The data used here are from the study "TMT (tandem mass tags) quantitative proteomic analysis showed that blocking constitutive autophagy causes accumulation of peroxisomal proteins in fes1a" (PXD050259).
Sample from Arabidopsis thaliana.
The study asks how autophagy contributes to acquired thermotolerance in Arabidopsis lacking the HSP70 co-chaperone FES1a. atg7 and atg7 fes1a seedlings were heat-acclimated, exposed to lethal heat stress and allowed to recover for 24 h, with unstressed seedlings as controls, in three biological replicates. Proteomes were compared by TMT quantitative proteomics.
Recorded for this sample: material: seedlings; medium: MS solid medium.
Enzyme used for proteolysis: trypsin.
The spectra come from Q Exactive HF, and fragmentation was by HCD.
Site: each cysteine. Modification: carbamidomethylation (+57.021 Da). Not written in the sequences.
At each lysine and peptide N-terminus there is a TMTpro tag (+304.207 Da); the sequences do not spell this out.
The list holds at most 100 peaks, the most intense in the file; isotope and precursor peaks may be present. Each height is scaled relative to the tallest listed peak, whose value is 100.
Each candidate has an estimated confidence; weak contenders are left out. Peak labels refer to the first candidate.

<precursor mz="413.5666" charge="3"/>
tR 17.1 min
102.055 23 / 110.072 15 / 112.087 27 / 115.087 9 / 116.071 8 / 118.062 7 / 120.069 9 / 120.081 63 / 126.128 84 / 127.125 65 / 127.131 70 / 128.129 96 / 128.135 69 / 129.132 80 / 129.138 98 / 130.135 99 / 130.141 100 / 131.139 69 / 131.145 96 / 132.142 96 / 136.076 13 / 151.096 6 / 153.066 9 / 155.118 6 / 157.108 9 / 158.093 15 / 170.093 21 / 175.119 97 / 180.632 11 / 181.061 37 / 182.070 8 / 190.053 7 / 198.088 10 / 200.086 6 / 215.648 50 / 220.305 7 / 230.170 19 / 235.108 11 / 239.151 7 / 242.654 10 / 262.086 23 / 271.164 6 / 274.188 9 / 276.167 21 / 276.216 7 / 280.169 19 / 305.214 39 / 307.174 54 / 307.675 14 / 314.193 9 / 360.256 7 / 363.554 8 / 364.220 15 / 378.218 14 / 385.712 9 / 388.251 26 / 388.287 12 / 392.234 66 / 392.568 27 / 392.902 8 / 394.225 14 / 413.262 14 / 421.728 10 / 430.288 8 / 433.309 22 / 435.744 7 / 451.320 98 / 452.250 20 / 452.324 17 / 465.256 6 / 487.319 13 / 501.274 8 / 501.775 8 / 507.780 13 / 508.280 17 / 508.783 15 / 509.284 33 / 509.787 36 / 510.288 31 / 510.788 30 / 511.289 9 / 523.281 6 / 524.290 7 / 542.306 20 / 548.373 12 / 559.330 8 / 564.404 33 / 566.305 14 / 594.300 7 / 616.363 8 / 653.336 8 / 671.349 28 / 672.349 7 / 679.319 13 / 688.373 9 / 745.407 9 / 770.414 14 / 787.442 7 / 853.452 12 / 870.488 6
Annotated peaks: y1 +R at 175.119, y3 +VR at 430.288, y3(2+) at 215.648, y4 +E at 559.330, y4(2+) at 280.169, y5 +E at 688.373, y6 +V at 787.442, y6(2+) at 394.225, b1 +M[+15.9949] at 452.250, y1-H2O at 157.108, y1-NH3 at 158.093, y2-NH3 at 314.193, y4-NH3 at 542.306, y4-H2O(2+) at 271.164, y5-NH3 at 671.349, y6-NH3 at 770.414, y6-NH3(2+) at 385.712, b2-CH4SO at 487.319, b3-CH4SO at 616.363, b4-CH4SO at 745.407, precursor-CH4SO(3+) at 392.234, E immonium at 102.055, R-NH3 immonium at 112.087, intact tag at 305.214, tag reporter at 126.128, tag reporter at 127.125, tag reporter at 127.131, tag reporter at 128.129, tag reporter at 128.135, tag reporter at 129.132, tag reporter at 129.138, tag reporter at 130.135, tag reporter at 130.141, tag reporter at 131.139, tag reporter at 131.145, tag reporter at 132.142, precursor-CH4SO(3+) M+1 at 392.568, precursor-CH4SO(3+) M+2 at 392.902, y5-NH3 M+1 at 672.349
Suggested sequence: M[+15.9949]VEEVRR 0.99
Mods: oxidation on M1
Formula: C45[13C]7H92N14[15N]2O16S
Monoisotopic mass: 1237.6773 Da
Explained intensity: 61%
Bonds covered: 5 of 6
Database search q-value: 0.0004
Neutral mass: 1237.678 Da
Order not fixed by the main ion series: V5-R6